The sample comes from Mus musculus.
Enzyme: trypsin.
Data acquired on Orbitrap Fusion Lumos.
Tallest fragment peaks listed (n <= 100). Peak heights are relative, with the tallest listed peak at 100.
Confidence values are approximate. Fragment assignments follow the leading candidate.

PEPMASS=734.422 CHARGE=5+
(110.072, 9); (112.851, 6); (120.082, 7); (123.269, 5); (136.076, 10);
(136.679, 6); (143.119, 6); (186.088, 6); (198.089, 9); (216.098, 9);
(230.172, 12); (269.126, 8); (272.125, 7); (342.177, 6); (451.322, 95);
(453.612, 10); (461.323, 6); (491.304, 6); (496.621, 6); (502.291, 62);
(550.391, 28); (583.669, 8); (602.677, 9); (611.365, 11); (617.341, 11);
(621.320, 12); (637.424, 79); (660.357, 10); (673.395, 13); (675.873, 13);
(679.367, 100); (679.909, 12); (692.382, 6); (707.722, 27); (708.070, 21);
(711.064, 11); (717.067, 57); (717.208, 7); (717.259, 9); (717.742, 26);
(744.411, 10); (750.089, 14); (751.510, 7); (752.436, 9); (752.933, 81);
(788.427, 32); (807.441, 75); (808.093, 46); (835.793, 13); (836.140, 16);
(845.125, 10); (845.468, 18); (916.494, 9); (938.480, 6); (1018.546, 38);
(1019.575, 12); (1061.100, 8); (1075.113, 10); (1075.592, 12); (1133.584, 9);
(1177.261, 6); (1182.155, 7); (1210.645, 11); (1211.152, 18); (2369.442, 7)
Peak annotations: 451.322 = y1 +K(+304.21), 550.391 = y2 +V, 637.424 = y3 +S, 461.323 = b1 +(+304.21)-R, 673.395 = b3 +PD, 752.933 = b7^2, 502.291 = b7^3, 583.669 = b9^3 +PF, 617.341 = b10^3 +T, 660.357 = b11^3 +E, 1018.546 = b12^2 +G, 679.367 = b12^3, 717.067 = b13^3 +I, 750.089 = b14^3 +V, 1182.155 = b15^2 +D, 788.427 = b15^3, 1210.645 = b16^2 +G, 807.441 = b16^3, 845.125 = b17^3 +I, 744.411 = b7-NH3^2, 916.494 = b10-H2O^2, 186.088 = int. AN, 198.089 = int. NT-H2O, 216.098 = int. NT, 272.125 = int. VDG, 110.072 = Imm-H, 120.082 = Imm-F, 1211.152 = b16^2+i
Assignment: (+304.21)-RPDK(+304.21)HFDPFTEGIVDGIVANTLSVK(+304.21) - 99%
Modifications: a TMTpro tag on the N-terminus, a TMTpro tag on K4 and a TMTpro tag on K25; Elemental formula: C148[13C]21H270N36[15N]6O47; Theoretical neutral mass: 3667.0555 Da; Share of listed intensity explained: 66%; Backbone bonds with an ion: 15 of 24; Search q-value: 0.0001; Precursor neutral mass: 3667.074 Da; Order taken from the database: P2-D3, K4-D7, P8-F9, V18-L22